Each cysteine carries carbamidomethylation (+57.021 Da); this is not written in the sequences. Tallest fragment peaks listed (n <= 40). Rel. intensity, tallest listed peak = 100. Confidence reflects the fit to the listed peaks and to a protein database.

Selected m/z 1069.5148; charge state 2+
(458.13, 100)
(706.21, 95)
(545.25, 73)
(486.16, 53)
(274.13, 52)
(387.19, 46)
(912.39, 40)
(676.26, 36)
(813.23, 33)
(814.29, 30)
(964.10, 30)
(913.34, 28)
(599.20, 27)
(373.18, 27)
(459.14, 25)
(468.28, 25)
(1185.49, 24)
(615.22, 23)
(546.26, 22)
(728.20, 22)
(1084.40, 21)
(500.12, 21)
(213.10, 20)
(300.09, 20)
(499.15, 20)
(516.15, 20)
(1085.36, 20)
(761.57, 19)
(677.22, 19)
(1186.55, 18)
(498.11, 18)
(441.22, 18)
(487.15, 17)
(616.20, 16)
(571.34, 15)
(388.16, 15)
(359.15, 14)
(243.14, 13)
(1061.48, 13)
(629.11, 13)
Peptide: VLSGEIEPQTGDVHMSPGER (almost certain)
Modified residues: none
Bonds covered: 12 of 19
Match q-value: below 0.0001
From protein: Uncharacterized ABC transporter ATP-binding protein YkpA (ykpA, O31716)
Protein positions: 46-65
Observed mass: 2137.015 Da
Residues whose order the peaks leave open: V1-L2, G4-E5, P8-Q9, G11-D12, P17-R20
Interpreted peaks: b2 = 213.10, b3 = 300.09, y4-NH3 = 441.22, y4 = 458.13, y4 13C = 459.14, b5 = 486.16, b5 13C = 487.15, y5 = 545.25, y5 13C = 546.26, a6 = 571.34, b6 = 599.20, y6 = 676.26, y6 13C = 677.22, y13^2 = 706.21, b7 = 728.20, y7 = 813.23, y8 = 912.39, y8 13C = 913.34, y10 = 1084.40, y11 = 1185.49, y11 13C = 1186.55

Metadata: Sample: Bacillus subtilis subsp. subtilis NCIB 3610 = ATCC 6051 = DSM 10. Recorded for this sample: strain: NCIB 3610; material: pellicle biofilm cells; time: 28 h. The enzyme used for digestion was trypsin. Spectra were acquired by HCD fragmentation. MS2 resolution: low (0.5 m/z tolerance).